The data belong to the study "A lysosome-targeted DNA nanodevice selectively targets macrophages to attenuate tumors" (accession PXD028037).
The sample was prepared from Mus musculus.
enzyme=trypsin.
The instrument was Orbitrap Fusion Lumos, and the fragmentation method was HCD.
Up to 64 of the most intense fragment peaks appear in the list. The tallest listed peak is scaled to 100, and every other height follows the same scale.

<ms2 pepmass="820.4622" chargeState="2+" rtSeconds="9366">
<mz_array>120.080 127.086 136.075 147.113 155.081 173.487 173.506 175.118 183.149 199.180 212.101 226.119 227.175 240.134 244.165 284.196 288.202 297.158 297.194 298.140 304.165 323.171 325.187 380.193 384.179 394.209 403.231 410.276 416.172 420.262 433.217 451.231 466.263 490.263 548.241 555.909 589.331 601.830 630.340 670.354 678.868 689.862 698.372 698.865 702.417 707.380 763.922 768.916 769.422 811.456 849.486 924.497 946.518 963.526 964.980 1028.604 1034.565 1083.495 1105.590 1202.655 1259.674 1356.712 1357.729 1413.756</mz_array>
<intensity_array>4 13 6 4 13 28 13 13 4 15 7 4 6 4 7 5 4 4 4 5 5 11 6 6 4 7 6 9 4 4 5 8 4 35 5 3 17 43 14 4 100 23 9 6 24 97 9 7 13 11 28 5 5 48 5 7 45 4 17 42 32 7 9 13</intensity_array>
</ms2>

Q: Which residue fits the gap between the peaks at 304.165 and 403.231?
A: A gap of 99.066 fits valine (V), residue mass 99.068.

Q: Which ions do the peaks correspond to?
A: 175.118 -> y1, 304.165 -> y2, 403.231 -> y3, 490.263 -> y4, 589.331 -> y5, 702.417 -> y6, 849.486 -> y7, 963.526 -> y8, 1034.565 -> y9, 1202.655 -> y11, 601.830 -> y11^2, 1259.674 -> y12, 630.340 -> y12^2, 678.868 -> y13^2, 1413.756 -> y14, 707.380 -> y14^2, 763.922 -> y15^2, 227.175 -> b2, 284.196 -> b3, 670.354 -> y13-17^2, 698.372 -> y14-18^2, 698.865 -> y14-17^2, 420.262 -> b5-18, 199.180 -> a2, 811.456 -> precursor-18^2, 127.086 -> int GP-28, 155.081 -> int GP, 212.101 -> int GPG, 226.119 -> int GPA, 240.134 -> int PAA, 297.158 -> int GPAA, 323.171 -> int PGPA, 325.187 -> int LGPG, 394.209 -> int PGPAA, 120.080 -> F immonium

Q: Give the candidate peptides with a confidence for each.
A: LLGPGPAANFLVSVER - 99%